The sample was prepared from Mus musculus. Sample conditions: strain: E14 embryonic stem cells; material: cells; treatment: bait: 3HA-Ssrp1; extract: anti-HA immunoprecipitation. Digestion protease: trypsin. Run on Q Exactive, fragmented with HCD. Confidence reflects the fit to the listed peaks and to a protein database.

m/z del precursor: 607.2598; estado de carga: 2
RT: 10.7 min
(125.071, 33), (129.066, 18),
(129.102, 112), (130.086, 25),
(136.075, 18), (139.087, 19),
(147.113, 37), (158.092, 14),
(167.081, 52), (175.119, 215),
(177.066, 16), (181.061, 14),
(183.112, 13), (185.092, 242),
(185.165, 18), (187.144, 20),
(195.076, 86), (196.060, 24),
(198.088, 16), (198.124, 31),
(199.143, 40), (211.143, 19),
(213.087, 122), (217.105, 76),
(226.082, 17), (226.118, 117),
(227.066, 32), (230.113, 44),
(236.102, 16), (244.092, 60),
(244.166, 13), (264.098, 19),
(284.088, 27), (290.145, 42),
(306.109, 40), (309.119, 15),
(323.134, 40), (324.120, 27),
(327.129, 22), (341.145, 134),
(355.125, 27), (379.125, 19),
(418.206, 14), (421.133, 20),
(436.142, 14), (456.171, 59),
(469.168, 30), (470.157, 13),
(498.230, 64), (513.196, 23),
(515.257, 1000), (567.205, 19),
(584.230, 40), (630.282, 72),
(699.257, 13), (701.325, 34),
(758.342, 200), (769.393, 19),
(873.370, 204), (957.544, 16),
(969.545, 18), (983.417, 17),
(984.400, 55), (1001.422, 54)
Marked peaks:
175.119  y1 +R
290.145  y2 +D
418.206  y3 +Q
515.257  y4 +P
630.282  y5 +D
701.325  y6 +A
758.342  y7 +G
873.370  y8 +D
1001.422  y9 +Q
213.087  b2 +DP
341.145  b3 +Q
456.171  b4 +D
513.196  b5 +G
584.230  b6 +A
699.257  b7 +D
158.092  y1-NH3
498.230  y4-NH3
983.417  y9-H2O
984.400  y9-NH3
195.076  b2-H2O
323.134  b3-H2O
324.120  b3-NH3
567.205  b6-NH3
185.092  a2
129.066  internal-GA
198.124  internal-PQ-CO
226.118  internal-PQ
244.092  internal-QD
Interpretation: DPQDGADPQDR (prob. 99%)
Formula: C47H72N16O22
Calculated monoisotopic mass: 1212.5007 Da
Mass error: +3.6 ppm
Explained intensity: 76%
Precursor neutral mass: 1212.505 Da
Residues whose order the peaks leave open: D1-P2